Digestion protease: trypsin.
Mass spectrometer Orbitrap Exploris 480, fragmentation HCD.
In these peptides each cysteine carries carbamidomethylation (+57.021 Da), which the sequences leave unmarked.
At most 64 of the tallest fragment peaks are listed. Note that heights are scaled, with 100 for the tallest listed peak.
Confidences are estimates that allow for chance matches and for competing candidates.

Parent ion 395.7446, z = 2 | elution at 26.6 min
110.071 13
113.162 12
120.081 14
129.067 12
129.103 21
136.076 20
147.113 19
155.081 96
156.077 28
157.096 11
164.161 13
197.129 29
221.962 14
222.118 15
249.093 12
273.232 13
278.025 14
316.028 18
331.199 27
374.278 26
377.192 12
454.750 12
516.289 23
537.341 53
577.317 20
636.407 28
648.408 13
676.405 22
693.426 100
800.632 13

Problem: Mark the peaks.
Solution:
129.103 → a(2)
136.076 → imm. Y
147.113 → y(1)
157.096 → b(2)
374.278 → y(3)
537.341 → y(4)

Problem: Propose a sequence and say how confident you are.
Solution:
1. VGPYVKK: probable

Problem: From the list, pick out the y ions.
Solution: y1, y3 and y4.

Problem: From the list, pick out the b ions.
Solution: b2.

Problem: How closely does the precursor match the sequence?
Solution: The expected m/z is 395.7447, making the error -0.3 ppm.

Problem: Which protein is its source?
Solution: Phosphoglucomutase-1 (PGM1, P36871), residues 229 to 235.